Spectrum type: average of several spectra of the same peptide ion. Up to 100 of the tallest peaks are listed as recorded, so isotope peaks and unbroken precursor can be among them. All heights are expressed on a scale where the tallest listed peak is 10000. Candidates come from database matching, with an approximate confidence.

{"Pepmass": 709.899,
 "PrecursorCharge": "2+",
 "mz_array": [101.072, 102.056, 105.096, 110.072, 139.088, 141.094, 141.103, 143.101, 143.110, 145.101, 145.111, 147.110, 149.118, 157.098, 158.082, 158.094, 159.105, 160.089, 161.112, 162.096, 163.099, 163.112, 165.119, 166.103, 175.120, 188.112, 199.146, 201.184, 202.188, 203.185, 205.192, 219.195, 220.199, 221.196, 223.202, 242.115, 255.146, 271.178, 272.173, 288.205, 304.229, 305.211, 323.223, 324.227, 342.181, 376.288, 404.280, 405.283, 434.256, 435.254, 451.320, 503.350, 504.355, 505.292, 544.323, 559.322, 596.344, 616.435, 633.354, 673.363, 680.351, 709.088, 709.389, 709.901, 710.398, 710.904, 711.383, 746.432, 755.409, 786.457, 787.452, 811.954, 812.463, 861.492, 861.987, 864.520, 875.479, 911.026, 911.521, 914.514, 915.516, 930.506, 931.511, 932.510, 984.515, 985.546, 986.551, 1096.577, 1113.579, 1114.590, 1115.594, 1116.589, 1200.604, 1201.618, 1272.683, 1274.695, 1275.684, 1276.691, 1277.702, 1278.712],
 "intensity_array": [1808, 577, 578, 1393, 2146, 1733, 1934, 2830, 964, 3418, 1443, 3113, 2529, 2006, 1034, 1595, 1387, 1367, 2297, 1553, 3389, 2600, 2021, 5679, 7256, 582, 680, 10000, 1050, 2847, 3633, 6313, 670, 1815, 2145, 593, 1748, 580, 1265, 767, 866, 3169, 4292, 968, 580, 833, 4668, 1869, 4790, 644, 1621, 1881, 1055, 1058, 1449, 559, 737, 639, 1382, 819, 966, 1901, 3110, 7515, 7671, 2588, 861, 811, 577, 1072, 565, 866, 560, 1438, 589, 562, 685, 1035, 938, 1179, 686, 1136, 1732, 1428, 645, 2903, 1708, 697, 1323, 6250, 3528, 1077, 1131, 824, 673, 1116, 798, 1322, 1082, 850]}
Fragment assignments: 175.12 (y1); 288.21 (y2); 544.32 (y4); 673.36 (y5); 786.46 (y6); 914.51 (y7); 985.55 (y8); 434.26 (b1); 505.29 (b2); 633.35 (b3); 746.43 (b4); 875.48 (b5); 158.09 (y1-NH3); 271.18 (y2-NH3); 1113.58 (b7-H2O); 1114.59 (b7-NH3); 709.90 (p 2+); 101.07 (imm Q); 102.06 (imm E); 305.21 (tag ion); 435.25 (b1 13C); 710.40 (p 2+ 13C); 710.90 (p 2+ 13C2); 787.45 (y6 13C); 915.52 (y7 13C); 986.55 (y8 13C); 1115.59 (b7-NH3 13C); 1116.59 (b7-NH3 13C2)
Top hit: [iTRAQ8plex]-EAQIEQQLR [99%]
Intensity explained: 34%
Cleavages seen: 7 of 8
Protein's organism: Escherichia coli
Stretches of unproven order: none

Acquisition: Species sampled: Escherichia coli. Fragmentation type: HCD.